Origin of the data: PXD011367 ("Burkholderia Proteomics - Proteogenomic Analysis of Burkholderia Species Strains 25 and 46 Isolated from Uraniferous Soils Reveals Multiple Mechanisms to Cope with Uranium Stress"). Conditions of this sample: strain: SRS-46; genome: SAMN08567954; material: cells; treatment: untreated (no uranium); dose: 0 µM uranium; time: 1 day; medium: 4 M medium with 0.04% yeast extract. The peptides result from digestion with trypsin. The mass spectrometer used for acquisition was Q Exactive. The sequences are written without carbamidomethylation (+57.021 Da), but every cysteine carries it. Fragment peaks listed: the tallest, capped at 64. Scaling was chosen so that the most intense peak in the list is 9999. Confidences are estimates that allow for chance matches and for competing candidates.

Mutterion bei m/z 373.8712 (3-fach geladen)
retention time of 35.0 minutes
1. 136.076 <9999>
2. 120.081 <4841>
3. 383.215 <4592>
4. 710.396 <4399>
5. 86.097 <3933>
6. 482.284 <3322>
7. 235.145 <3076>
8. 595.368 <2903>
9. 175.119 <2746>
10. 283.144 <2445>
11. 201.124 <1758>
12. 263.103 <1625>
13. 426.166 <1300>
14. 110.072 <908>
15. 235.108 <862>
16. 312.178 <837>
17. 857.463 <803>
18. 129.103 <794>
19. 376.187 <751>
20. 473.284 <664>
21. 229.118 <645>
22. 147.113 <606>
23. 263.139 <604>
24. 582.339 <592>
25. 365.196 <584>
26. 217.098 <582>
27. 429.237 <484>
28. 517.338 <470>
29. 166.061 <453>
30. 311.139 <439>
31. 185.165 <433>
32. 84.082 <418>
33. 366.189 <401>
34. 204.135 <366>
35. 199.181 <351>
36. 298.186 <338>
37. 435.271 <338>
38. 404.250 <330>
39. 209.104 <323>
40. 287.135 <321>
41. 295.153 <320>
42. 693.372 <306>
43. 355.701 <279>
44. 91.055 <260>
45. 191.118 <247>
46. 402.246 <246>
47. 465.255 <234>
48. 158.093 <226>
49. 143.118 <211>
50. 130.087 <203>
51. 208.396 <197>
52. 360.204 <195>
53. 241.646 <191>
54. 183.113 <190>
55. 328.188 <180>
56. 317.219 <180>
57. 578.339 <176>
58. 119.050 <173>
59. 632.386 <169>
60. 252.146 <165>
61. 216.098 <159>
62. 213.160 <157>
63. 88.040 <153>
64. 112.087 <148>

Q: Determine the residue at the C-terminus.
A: Arginine, R.

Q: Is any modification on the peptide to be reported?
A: None.

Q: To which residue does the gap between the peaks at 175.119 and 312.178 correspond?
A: Here the gap is 137.059, a match for histidine (H) with its residue mass of 137.059.

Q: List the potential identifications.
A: VYFDLVAHR
Estimated probability: 99%

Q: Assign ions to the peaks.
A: 86.10 imm(L/I), 88.04 imm(D), 110.07 imm(H), 112.09 imm(R-NH3), 120.08 imm(F), 136.08 imm(Y), 158.09 y1-NH3, 175.12 y1, 185.17 internal-LV-CO, 201.12 internal-DL-CO, 209.10 internal-AH, 213.16 internal-LV, 229.12 internal-DL, 235.11 internal-FD-CO, 235.15 a2, 241.65 y4++, 263.10 internal-FD, 263.14 b2, 283.14 internal-YF-CO, 295.15 y2-NH3, 298.19 y5++, 311.14 internal-YF, 312.18 y2, 328.19 internal-DLV, 355.70 y6++, 366.19 y3-NH3, 376.19 internal-FDL, 383.22 y3, 426.17 internal-YFD, 429.24 y7++, 465.26 y4-NH3, 482.28 y4, 578.34 y5-NH3, 595.37 y5, 693.37 y6-NH3, 710.40 y6, 857.46 y7